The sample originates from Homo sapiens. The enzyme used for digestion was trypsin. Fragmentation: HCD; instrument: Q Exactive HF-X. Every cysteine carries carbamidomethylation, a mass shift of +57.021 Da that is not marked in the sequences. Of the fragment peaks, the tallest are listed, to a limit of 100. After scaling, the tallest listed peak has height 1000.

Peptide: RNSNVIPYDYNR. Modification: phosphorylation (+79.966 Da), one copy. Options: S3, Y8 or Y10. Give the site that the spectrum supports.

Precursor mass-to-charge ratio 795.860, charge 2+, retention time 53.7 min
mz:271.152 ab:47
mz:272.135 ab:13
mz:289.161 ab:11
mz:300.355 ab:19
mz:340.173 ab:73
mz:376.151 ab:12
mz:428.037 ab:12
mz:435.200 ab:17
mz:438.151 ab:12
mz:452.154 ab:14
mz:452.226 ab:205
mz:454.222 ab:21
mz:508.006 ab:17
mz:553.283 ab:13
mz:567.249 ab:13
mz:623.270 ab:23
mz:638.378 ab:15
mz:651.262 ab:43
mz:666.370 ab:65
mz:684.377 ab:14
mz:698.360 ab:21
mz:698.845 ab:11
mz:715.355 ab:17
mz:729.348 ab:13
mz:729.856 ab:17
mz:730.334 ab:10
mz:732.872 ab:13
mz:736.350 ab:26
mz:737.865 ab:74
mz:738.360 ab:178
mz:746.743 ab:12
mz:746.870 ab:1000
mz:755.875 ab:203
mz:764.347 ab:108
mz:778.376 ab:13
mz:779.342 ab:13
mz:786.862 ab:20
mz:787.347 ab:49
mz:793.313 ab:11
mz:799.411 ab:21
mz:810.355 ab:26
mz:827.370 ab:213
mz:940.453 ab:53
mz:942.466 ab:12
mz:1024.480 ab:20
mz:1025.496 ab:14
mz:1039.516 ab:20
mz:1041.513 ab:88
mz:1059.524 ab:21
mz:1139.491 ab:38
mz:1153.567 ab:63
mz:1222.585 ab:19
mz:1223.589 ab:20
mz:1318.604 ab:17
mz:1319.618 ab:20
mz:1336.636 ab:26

The modification sits at S3, so the peptide is RNS[+79.9663]NVIPYDYNR. When tested against b(6) at 764.347, y(6) at 827.370 and y(9) at 1153.567, the placement at S3 holds and the placement at Y8 does not. y(3) at 452.226, b(6) at 764.347 and y(6) at 827.370 will fit S3 but will not fit Y10.

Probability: 99%
Identified fragments: 746.870 [prec-H3PO4^2]; 827.370 [y(6)]; 452.226 [y(3)]; 764.347 [b(6)]; 1041.513 [b(9)-H3PO4]; 340.173 [b(3)-H3PO4]; 666.370 [b(6)-H3PO4]; 1153.567 [y(9)]; 940.453 [y(7)]; 787.347 [prec-NH3^2]; 271.152 [b(2)]; 651.262 [b(5)]; 1139.491 [b(9)]; 736.350 [a(6)]; 1336.636 [y(11)-H3PO4]; 623.270 [a(5)]; 1223.589 [y(10)-H3PO4 isotope]; 1039.516 [y(8)]; 1222.585 [y(10)-H3PO4]; 435.200 [y(3)-NH3]; 567.249 [y(4)]; 272.135 [y(2)-NH3]; 553.283 [b(5)-H3PO4]; 376.151 [int PYD]; 438.151 [b(3)]; 289.161 [y(2)]